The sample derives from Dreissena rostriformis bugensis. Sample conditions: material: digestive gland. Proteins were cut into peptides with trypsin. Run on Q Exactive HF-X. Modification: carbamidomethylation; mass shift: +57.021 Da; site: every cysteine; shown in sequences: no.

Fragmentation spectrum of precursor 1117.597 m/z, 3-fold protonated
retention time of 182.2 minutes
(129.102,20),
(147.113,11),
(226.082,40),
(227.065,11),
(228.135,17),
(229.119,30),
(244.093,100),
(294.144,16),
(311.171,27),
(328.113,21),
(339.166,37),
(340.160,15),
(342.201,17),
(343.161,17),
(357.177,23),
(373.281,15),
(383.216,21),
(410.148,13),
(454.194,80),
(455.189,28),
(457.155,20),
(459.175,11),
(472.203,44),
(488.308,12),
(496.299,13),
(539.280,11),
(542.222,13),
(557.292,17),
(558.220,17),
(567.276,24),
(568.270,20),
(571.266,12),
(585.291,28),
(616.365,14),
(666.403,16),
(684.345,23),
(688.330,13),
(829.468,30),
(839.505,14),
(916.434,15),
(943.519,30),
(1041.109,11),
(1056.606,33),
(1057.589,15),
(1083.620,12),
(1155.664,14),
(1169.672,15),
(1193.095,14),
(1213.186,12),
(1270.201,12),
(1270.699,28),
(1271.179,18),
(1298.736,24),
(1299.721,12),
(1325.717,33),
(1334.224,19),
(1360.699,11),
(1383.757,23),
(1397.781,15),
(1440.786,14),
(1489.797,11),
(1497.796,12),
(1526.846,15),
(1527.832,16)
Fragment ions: 244.09: b2; 454.19: b4-H2O; 472.20: b4; 226.08: b2-H2O; 339.17: b3-H2O; 1056.61: y9; 1325.72: y23-NH3^2; 229.12: int ID; 943.52: y8; 829.47: y7; 585.29: b5; 1270.70: y22^2 iso1; 567.28: b5-H2O; 1298.74: y11; 1383.76: y24^2; 357.18: b3; 684.35: b6; 568.27: b5-NH3; 129.10: y1-H2O; 1334.22: y23^2; 557.29: a5; 343.16: int NID; 342.20: int IDL; 228.14: int NI; 1526.85: y13; 1169.67: y10; 1397.78: y12; 373.28: y3; 616.37: y5; 488.31: y4; 1497.80: y26^2; 1270.20: y22^2; 1041.11: y18^2; 459.18: int DDVE; 147.11: y1; 227.07: b2-NH3
Best candidate: ENIDLVQDDVELSLLKEVEIINNVQDLLK
Estimated probability: 0.99
Bonds covered: 18 of 28 | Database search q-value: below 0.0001 | Protein match: Tektin (DPMN_025236, A0A9D4LQG0) | Protein positions: 167-195 | Measured neutral mass: 3349.769 Da | Order not shown by the fragments: E1-N2, D8-E11, L12-K16, N23-V24